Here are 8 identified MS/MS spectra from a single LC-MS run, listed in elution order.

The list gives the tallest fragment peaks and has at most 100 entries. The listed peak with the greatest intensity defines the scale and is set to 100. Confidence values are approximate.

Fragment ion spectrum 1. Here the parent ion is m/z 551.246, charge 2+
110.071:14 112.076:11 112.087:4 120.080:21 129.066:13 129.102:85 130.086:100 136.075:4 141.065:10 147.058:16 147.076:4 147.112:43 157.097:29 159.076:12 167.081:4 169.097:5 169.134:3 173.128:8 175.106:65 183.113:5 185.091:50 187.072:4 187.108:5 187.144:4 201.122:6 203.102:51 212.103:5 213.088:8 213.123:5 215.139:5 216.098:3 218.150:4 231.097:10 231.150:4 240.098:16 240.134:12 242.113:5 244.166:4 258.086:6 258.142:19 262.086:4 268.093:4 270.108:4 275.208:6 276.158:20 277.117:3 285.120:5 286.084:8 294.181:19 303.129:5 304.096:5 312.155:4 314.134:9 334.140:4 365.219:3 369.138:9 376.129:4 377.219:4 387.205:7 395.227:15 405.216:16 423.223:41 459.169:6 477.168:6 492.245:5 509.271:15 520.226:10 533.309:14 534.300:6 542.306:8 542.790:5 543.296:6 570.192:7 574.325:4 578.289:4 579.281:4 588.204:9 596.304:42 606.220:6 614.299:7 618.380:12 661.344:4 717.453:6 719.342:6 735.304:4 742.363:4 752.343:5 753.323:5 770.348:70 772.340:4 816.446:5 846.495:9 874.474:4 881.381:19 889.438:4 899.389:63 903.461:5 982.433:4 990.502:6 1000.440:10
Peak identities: 147.112 is y1, 294.181 is y2, 395.227 is y3, 509.271 is y4, 596.304 is y5, 770.348 is y6, 899.389 is y7, 1000.440 is y8, 203.102 is b2, 129.102 is y1-H2O, 130.086 is y1-NH3, 377.219 is y3-H2O, 492.245 is y4-NH3, 578.289 is y5-H2O, 579.281 is y5-NH3, 752.343 is y6-H2O, 753.323 is y6-NH3, 881.381 is y7-H2O, 982.433 is y8-H2O, 185.091 is b2-H2O, 314.134 is b3-H2O, 175.106 is a2, 213.088 is int(TE-H2O), 216.098 is int(NT), 231.097 is int(TE), 262.086 is int(C[+71.0371]S), 285.120 is int(SNT-H2O), 286.084 is int(EC[+71.0371]-H2O), 303.129 is int(SNT), 304.096 is int(EC[+71.0371]), 376.129 is int(C[+71.0371]SN), 120.080 is Imm-F
Best candidate: TTEC[+71.0371]SNTFK (confidence 90%)

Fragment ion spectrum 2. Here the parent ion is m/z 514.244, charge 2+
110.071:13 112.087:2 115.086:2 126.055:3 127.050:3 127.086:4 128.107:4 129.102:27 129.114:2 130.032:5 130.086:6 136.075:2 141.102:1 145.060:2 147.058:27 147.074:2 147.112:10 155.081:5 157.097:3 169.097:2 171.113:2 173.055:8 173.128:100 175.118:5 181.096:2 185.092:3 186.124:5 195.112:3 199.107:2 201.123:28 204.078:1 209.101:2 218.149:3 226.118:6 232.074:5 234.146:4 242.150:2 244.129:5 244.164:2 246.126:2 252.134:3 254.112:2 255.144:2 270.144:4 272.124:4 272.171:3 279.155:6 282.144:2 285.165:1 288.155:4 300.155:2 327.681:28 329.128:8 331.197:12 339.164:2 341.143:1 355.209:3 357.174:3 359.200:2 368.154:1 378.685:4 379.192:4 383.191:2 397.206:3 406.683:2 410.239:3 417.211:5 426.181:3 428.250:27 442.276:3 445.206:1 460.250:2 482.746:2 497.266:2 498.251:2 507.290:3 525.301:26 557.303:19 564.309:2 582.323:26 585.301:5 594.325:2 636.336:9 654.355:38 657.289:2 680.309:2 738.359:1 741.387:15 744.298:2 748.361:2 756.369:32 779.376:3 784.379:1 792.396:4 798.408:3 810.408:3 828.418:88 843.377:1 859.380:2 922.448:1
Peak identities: 147.112 is y1, 234.146 is y2, 331.197 is y3, 428.250 is y4, 525.301 is y5, 582.323 is y6, 756.369 is y7, 378.685 is y7++, 173.055 is b2, 272.124 is b3, 129.102 is y1-H2O, 130.086 is y1-NH3, 410.239 is y4-H2O, 507.290 is y5-H2O, 564.309 is y6-H2O, 738.359 is y7-H2O, 254.112 is b3-H2O, 145.060 is a2, 244.129 is a3, 252.134 is int(GPP), 282.144 is int(PPS), 329.128 is int(C[+71.0371]GP), 426.181 is int(C[+71.0371]GPP)
Best candidate: DGVC[+71.0371]GPPPSK (confidence 90%)

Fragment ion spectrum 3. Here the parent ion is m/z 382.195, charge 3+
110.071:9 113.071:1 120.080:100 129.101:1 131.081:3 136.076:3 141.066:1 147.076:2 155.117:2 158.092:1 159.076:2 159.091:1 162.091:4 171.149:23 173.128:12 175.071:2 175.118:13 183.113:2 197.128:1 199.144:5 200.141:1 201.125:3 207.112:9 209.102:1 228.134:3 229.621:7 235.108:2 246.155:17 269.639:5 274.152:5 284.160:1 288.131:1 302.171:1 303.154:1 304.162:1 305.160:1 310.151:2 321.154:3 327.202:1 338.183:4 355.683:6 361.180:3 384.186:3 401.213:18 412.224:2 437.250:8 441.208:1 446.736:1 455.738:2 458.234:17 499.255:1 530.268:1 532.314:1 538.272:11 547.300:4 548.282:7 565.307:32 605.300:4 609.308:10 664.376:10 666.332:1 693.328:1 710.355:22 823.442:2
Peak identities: 175.118 is y1, 304.162 is y2, 401.213 is y3, 538.272 is y4, 269.639 is y4++, 609.308 is y5, 305.160 is y5++, 710.355 is y6, 355.683 is y6++, 823.442 is y7, 412.224 is y7++, 455.738 is y8++, 499.255 is y9++, 235.108 is b2, 158.092 is y1-NH3, 384.186 is y3-NH3, 693.328 is y6-NH3, 446.736 is y8-H2O++, 207.112 is a2, 147.076 is int(SS-CO), 173.128 is int(SI-CO), 175.071 is int(SS), 183.113 is int(SI-H2O), 201.125 is int(SI), 209.102 is int(AH), 284.160 is int(SIT-H2O), 302.171 is int(SIT), 310.151 is int(TAH), 110.071 is Imm-H, 120.080 is Imm-F
Best candidate: FSSITAHPER (confidence 99%)
Intensity explained: 58%
Cleavages seen: 9 of 9
Stretches of unproven order: none

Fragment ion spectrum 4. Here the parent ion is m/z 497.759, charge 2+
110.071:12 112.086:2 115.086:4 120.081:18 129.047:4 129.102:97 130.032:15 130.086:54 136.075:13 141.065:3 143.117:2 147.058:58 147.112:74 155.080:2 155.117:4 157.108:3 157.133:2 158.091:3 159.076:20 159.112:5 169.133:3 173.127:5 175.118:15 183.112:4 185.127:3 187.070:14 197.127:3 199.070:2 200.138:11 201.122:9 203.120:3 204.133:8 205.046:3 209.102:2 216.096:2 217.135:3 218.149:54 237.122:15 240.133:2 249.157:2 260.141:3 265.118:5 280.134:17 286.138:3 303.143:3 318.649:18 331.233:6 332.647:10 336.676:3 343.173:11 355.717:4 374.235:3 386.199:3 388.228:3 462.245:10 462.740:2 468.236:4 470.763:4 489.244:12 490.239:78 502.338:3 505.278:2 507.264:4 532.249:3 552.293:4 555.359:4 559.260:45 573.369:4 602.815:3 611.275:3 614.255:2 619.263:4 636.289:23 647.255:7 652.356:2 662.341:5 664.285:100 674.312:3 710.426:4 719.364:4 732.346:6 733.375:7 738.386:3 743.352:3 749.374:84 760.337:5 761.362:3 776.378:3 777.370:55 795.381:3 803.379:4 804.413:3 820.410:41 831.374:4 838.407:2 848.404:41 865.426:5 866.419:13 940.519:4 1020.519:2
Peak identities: 147.112 is y1, 218.149 is y2, 331.233 is y3, 505.278 is y4, 838.407 is y7, 343.173 is b3, 490.239 is b4, 664.285 is b5, 332.647 is b5++, 777.370 is b6, 848.404 is b7, 129.102 is y1-H2O, 130.086 is y1-NH3, 200.138 is y2-H2O, 201.122 is y2-NH3, 647.255 is b5-NH3, 760.337 is b6-NH3, 831.374 is b7-NH3, 462.245 is a4, 636.289 is a5, 749.374 is a6, 820.410 is a7, 489.244 is p-NH3++, 157.133 is int(IA-CO), 159.076 is int(GE-CO), 185.127 is int(IA), 187.070 is int(GE), 112.086 is Imm-R-NH3, 120.081 is Imm-F
Best candidate: RGEFC[+71.0371]IAK (confidence 90%)

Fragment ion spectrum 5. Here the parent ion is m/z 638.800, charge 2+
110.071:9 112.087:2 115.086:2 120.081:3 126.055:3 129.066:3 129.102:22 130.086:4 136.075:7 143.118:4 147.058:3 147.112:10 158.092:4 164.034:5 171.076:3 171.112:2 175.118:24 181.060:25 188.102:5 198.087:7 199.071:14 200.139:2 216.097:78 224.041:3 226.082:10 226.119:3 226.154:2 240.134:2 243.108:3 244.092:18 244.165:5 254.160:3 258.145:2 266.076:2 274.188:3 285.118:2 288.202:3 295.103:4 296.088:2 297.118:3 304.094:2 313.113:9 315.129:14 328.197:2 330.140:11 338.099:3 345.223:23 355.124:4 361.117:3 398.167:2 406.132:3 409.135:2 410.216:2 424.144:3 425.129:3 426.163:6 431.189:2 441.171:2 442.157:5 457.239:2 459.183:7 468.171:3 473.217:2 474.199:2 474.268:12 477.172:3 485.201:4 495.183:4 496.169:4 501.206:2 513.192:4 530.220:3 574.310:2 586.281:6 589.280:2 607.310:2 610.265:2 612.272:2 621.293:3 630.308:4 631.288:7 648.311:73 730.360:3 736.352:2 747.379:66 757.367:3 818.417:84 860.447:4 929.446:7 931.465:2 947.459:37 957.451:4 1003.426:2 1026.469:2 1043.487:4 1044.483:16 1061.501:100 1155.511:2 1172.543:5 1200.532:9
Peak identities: 175.118 is y1, 288.202 is y2, 345.223 is y3, 474.268 is y4, 648.311 is y5, 747.379 is y6, 818.417 is y7, 947.459 is y8, 1061.501 is y9, 216.097 is b2, 330.140 is b3, 459.183 is b4, 530.220 is b5, 158.092 is y1-NH3, 328.197 is y3-NH3, 457.239 is y4-NH3, 631.288 is y5-NH3, 730.360 is y6-NH3, 929.446 is y8-H2O, 1043.487 is y9-H2O, 1044.483 is y9-NH3, 1172.543 is y10-NH3, 586.281 is y10-H2O++, 198.087 is b2-H2O, 199.071 is b2-NH3, 313.113 is b3-NH3, 441.171 is b4-H2O, 442.157 is b4-NH3, 513.192 is b5-NH3, 188.102 is a2, 431.189 is a4, 143.118 is int(AV-CO), 171.112 is int(AV), 226.082 is int(NE-H2O), 243.108 is int(QN), 244.092 is int(NE), 297.118 is int(NEA-H2O), 304.094 is int(C[+71.0371]E), 315.129 is int(NEA), 361.117 is int(C[+71.0371]EG), 474.199 is int(EAVC[+71.0371]), 112.087 is Imm-R-NH3
Best candidate: SQNEAVC[+71.0371]EGLR (confidence 90%)

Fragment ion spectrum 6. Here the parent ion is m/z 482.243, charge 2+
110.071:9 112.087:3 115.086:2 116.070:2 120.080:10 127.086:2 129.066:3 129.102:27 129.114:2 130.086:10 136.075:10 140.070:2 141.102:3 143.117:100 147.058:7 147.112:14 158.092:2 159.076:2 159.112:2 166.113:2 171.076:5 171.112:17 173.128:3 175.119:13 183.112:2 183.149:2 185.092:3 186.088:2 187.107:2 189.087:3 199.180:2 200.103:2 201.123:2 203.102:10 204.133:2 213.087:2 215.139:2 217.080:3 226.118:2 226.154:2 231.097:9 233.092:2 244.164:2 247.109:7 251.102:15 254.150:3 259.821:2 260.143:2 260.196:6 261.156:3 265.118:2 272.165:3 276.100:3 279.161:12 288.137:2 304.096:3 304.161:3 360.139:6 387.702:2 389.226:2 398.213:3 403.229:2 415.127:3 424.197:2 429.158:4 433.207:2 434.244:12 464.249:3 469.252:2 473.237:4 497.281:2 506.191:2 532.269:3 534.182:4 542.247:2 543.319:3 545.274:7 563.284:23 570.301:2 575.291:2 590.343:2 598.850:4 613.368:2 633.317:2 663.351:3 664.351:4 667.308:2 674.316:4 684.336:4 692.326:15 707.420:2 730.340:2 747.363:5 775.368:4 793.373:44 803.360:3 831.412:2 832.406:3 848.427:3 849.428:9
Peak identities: 147.112 is y1, 260.196 is y2, 434.244 is y3, 563.284 is y4, 692.326 is y5, 793.373 is y6, 171.112 is b2, 129.102 is y1-H2O, 130.086 is y1-NH3, 545.274 is y4-H2O, 674.316 is y5-H2O, 775.368 is y6-H2O, 254.150 is b3-H2O, 143.117 is a2, 244.164 is a3, 473.237 is p-H2O++, 203.102 is int(TE-CO), 213.087 is int(TE-H2O), 215.139 is int(IT), 231.097 is int(TE), 260.143 is int(C[+71.0371]L-CO), 276.100 is int(EC[+71.0371]-CO), 288.137 is int(C[+71.0371]L), 304.096 is int(EC[+71.0371]), 360.139 is int(TEE), 534.182 is int(TEEC[+71.0371])
Best candidate: GITEEC[+71.0371]LK (confidence 90%)

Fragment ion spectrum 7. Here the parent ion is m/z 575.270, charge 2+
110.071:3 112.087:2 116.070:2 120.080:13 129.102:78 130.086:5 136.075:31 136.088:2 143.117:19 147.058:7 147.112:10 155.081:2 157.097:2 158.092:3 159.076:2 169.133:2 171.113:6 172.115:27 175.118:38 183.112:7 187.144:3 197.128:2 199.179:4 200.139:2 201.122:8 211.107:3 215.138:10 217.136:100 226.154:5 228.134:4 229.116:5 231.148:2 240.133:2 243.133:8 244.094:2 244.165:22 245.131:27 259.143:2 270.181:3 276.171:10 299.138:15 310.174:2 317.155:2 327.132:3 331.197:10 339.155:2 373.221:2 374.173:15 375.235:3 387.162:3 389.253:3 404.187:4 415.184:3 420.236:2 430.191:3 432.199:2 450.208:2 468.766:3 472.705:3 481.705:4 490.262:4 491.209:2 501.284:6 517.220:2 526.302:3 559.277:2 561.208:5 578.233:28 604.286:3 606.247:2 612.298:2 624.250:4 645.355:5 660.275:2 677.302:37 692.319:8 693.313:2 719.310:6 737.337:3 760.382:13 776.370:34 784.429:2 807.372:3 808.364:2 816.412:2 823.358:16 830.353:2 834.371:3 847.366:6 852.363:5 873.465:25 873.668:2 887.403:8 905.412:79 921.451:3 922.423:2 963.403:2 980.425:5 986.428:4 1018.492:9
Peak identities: 175.118 is y1, 404.187 is y3, 578.233 is y4, 677.302 is y5, 339.155 is y5++, 776.370 is y6, 905.412 is y7, 1018.492 is y8, 245.131 is b2, 374.173 is b3, 158.092 is y1-NH3, 387.162 is y3-NH3, 561.208 is y4-NH3, 660.275 is y5-NH3, 887.403 is y7-H2O, 217.136 is a2, 201.122 is int(EV-CO), 211.107 is int(EV-H2O), 215.138 is int(IE-CO), 229.116 is int(EV), 243.133 is int(IE), 112.087 is Imm-R-NH3
Best candidate: MIEVVC[+71.0371]NDR (confidence 90%)

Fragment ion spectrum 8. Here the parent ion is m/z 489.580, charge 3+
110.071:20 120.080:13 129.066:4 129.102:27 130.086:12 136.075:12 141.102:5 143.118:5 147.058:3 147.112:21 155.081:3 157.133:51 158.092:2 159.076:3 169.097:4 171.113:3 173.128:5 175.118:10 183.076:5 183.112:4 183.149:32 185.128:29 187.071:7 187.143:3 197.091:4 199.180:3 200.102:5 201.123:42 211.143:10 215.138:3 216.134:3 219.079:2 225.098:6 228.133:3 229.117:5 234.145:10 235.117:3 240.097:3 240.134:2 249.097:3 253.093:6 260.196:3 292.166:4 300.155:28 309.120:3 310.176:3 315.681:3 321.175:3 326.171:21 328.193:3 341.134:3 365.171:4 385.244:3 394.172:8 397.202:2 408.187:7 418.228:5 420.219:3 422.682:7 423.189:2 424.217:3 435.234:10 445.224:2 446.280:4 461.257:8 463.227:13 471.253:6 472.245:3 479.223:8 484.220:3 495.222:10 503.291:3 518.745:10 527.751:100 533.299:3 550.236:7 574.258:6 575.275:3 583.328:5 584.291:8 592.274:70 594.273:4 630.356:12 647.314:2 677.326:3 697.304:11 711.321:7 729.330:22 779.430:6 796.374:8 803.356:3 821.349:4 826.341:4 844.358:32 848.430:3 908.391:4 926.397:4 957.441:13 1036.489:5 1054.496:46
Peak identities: 147.112 is y1, 234.145 is y2, 408.187 is y3, 495.222 is y4, 592.274 is y5, 729.330 is y6, 365.171 is y6++, 844.358 is y7, 422.682 is y7++, 957.441 is y8, 479.223 is y8++, 1054.496 is y9, 527.751 is y9++, 584.291 is y10++, 677.326 is y12++, 185.128 is b2, 300.155 is b3, 129.102 is y1-H2O, 130.086 is y1-NH3, 216.134 is y2-H2O, 574.258 is y5-H2O, 711.321 is y6-H2O, 826.341 is y7-H2O, 1036.489 is y9-H2O, 518.745 is y9-H2O++, 157.133 is a2, 159.076 is int(AD-CO), 183.149 is int(IP-CO), 187.071 is int(AD), 201.123 is int(DI-CO), 211.143 is int(IP), 225.098 is int(DH-CO), 229.117 is int(DI), 235.117 is int(HP), 253.093 is int(DH), 326.171 is int(DIP), 463.227 is int(PIDH), 647.314 is int(PIDHPS), 110.071 is Imm-H
Best candidate: IADIPIDHPSC[+71.0371]SK (confidence 90%)

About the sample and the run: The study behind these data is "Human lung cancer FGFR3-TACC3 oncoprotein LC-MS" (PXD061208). Sample origin: Homo sapiens. Experimental condition: strain: A549; material: cell lysate immunoprecipitate; genotype: FGFR3 overexpression; extract: anti-FLAG immunoprecipitation. Digest: trypsin. Which instrument and fragmentation? Orbitrap Exploris 480 and HCD.